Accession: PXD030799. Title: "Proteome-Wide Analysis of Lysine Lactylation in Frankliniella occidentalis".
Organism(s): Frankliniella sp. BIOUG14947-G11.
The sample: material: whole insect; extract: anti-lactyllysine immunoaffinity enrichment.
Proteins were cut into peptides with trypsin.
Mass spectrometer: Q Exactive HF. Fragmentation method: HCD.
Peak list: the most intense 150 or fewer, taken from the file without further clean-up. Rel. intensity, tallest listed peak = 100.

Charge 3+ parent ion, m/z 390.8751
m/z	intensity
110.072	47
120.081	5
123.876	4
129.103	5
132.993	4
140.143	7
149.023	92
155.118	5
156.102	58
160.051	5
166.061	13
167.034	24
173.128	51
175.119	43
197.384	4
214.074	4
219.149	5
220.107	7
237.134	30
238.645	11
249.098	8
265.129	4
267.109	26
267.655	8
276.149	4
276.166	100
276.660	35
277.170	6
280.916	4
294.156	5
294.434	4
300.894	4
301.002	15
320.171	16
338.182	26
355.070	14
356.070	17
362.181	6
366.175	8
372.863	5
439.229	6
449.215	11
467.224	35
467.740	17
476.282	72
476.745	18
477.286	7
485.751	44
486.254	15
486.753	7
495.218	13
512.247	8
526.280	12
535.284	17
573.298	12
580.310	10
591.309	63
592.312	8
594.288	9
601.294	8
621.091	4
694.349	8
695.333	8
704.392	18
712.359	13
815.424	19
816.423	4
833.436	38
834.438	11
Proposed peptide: TVHELDK(lac)TR
Confidence: 0.90
Also possible: none close
Mods: lactylation on K7
Elemental formula: C49H83N15O18
Calculated monoisotopic mass: 1169.6041 Da
Mass error: -0.5 ppm
Explained intensity: 66%
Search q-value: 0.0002
Precursor neutral mass: 1169.603 Da
Order taken from the database: none
Peaks accounted for:
- imm H, 110.072
- a2, 173.128
- y1, 175.119
- int. VH, 237.134
- y3^2, 238.645
- int. HE-18, 249.098
- int. HE, 267.109
- y2, 276.166
- y2 iso1, 277.170
- b3-18, 320.171
- b3, 338.182
- int. VHE, 366.175
- a4, 439.229
- b4-18, 449.215
- b4, 467.224
- y3, 476.282
- y7-18^2, 476.745
- y3 iso1, 477.286
- y7^2, 485.751
- y7^2 iso1, 486.254
- y7^2 iso2, 486.753
- int. HELD, 495.218
- y8-18^2, 526.280
- y8^2, 535.284
- y4-18, 573.298
- b5, 580.310
- y4, 591.309
- y4 iso1, 592.312
- b6, 695.333
- y5, 704.392
- y6-18, 815.424
- y6-18 iso1, 816.423
- y6, 833.436
- y6 iso1, 834.438